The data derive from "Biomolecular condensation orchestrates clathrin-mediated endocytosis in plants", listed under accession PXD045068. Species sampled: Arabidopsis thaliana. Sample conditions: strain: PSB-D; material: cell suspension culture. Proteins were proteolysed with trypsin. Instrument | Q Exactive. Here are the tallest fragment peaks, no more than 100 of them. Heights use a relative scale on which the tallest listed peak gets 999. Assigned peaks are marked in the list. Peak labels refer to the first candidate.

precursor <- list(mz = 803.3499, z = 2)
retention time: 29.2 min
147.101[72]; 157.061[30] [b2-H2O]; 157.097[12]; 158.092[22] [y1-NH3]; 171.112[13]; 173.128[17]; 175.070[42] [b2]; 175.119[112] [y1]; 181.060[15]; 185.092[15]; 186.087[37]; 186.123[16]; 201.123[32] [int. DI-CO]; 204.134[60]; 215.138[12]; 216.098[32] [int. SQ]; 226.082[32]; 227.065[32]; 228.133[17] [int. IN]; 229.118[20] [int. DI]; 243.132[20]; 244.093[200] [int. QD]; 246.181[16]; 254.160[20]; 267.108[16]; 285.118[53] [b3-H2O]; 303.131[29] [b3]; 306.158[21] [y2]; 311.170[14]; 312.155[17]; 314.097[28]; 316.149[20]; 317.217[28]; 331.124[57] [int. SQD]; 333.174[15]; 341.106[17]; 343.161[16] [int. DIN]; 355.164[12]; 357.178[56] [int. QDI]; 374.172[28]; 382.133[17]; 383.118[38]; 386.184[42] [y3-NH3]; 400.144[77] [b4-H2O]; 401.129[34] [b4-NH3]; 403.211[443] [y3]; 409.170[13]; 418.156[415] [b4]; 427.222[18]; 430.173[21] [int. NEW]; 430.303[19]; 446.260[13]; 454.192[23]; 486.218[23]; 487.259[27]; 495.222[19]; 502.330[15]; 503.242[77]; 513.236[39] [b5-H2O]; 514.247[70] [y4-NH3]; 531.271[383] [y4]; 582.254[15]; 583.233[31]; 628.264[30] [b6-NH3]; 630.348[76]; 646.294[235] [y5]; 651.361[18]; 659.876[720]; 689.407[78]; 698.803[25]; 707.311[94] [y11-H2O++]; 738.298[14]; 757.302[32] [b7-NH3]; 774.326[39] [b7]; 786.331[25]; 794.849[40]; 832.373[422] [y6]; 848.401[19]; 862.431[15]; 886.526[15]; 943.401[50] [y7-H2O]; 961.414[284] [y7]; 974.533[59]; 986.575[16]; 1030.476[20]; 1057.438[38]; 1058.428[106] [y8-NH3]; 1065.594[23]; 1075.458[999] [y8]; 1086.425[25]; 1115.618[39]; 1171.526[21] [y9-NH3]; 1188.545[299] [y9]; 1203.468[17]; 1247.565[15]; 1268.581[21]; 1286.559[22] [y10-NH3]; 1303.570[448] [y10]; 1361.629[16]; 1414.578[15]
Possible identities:
- SSQDINEWDQPMR (near certain, 99%)
Modified residues: none
Mass error: -2.3 ppm
Cleavages seen: 11 of 12
Observed mass: 1604.685 Da
Looks chimeric with: VADPRPGPAIPSLEGK, 2+, precursor 802.45. Ions: b2 171.11, y2 204.13, y3 333.17, y4 446.26, y6 630.35, b10 974.53, y11 1065.59